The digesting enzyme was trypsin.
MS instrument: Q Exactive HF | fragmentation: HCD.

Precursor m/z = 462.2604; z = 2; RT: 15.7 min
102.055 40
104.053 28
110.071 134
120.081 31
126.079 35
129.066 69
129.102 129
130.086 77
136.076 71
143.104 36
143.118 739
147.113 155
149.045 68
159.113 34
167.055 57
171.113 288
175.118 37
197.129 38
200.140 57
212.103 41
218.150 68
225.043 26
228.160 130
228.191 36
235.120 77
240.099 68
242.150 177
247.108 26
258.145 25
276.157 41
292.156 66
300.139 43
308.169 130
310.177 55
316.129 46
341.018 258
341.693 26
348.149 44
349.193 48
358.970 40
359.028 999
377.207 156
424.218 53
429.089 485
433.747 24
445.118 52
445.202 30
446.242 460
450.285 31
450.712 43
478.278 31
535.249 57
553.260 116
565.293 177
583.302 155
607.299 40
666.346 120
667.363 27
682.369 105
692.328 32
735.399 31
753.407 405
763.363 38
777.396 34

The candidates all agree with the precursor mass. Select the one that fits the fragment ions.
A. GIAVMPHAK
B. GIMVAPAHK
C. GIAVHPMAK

GIAVHPMAK, option C. In terms of matched b and y ions, the counts are 12 for A, 6 for B and 14 for C.

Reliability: 0.99
Peak annotations:
104.053,M immonium
110.071,H immonium
129.102,y1-H2O
130.086,y1-NH3
143.118,a2
147.113,y1
171.113,b2
200.140,y2-H2O
218.150,y2
235.120,internal-HP
242.150,b3
292.156,y5²⁺
300.139,internal-PMA
308.169,internal-AVH
341.693,y6²⁺
349.193,y3
377.207,y7²⁺
433.747,y8²⁺
446.242,y4
450.285,a5
478.278,b5
583.302,y5
682.369,y6
753.407,y7